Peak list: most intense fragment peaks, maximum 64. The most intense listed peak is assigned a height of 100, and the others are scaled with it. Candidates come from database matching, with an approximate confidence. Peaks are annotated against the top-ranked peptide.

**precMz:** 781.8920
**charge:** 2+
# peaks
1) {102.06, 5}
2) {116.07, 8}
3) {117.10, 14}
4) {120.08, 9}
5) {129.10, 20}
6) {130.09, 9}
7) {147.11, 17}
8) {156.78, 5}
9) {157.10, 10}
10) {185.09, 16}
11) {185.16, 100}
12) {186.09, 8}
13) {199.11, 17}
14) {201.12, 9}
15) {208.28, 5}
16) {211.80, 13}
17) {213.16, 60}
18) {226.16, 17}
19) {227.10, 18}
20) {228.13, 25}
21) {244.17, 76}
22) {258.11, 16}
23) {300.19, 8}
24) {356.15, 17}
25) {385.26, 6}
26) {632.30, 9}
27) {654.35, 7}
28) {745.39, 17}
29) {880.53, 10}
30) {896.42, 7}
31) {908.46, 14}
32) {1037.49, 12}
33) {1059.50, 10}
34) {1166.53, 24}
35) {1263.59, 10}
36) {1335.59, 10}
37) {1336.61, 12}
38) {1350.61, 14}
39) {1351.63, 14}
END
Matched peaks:
147.11 y(1) +K
244.17 y(2) +P
745.39 y(6)
908.46 y(7) +Y
1037.49 y(8) +E
1166.53 y(9) +E
1263.59 y(10) +P
632.30 y(10)(2+)
1350.61 y(11) +S
213.16 b(2) +VI
300.19 b(3) +S
129.10 y(1)-H2O
130.09 y(1)-NH3
226.16 y(2)-H2O
185.16 a(2)
157.10 int. SP-CO
185.09 int. SP
199.11 int. PE-CO
201.12 int. IS
227.10 int. PE
258.11 int. NE[+14.0157]
356.15 int. PEE
102.06 immonium E
1351.63 y(11) 13C
Putative peptide: VISPEEYMNE[+14.0157]LPK
Probability: 85%
Mods: methylation on E10
Elemental formula: C70H111N15O23S
Theoretical neutral mass: 1561.7698 Da
Precursor mass error: -0.2 ppm
Intensity explained: 78%
Cleavages seen: 8 of 12
Protein's organism: Bacillus subtilis
Observed mass: 1561.769 Da
Stretches of unproven order: V1-I2, M8-L11

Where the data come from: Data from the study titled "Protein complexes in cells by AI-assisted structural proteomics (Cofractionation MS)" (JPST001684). The sample originates from Bacillus subtilis subsp. subtilis str. 168. The sample: strain: 168. The proteins underwent trypsin digestion. Instrument used: Q Exactive.